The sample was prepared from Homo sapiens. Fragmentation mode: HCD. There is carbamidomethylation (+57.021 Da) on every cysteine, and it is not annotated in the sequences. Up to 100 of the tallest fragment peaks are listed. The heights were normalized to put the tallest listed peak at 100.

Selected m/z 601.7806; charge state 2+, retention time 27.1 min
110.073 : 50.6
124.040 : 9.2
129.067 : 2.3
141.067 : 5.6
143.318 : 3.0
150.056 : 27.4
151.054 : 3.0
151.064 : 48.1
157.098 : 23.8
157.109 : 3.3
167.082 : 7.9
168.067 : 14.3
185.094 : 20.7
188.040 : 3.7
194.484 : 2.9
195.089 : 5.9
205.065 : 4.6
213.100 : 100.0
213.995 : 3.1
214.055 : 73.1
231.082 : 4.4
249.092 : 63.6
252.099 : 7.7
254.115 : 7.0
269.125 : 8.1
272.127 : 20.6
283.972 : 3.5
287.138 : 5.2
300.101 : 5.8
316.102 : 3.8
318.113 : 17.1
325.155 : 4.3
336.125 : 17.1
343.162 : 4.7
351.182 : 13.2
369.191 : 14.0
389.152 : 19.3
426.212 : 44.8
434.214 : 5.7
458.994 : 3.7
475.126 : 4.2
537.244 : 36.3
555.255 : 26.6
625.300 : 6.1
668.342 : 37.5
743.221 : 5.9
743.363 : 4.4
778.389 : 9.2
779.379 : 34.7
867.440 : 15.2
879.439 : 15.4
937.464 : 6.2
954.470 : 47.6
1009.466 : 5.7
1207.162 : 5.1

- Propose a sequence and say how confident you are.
  #1 TM(+15.99)SAQIEGGVHG 99%

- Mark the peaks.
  [(213.100, "y2"), (249.092, "b2"), (110.073, "imm(H)"), (954.470, "y10"), (426.212, "y5"), (668.342, "y7"), (537.244, "y6-H2O"), (779.379, "y8-NH3"), (555.255, "y6"), (157.098, "internal-GV"), (185.094, "b2-CH4SO"), (272.127, "b3-CH4SO"), (389.152, "b4-H2O"), (318.113, "b3-H2O"), (336.125, "b3"), (867.440, "y9"), (369.191, "y4"), (351.182, "y4-H2O"), (778.389, "y8-H2O"), (269.125, "y6-H2O++"), (195.089, "y2-H2O"), (287.138, "internal-SAQ"), (343.162, "b4-CH4SO"), (231.082, "b2-H2O")]

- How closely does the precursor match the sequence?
  The deviation from the calculated m/z of 601.7771 is +5.7 ppm.

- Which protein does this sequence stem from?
  Inosine-5'-monophosphate dehydrogenase 1 (IMPDH1, P20839), residues 494 to 505.

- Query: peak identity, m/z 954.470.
  The annotation at m/z 954.470 is y10, which stands for the last 10 residues (SAQIEGGVHG), charge 1+.

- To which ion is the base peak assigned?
  The ion at m/z 213.100 is y2, corresponding to the last 2 residues (HG), charge 1+.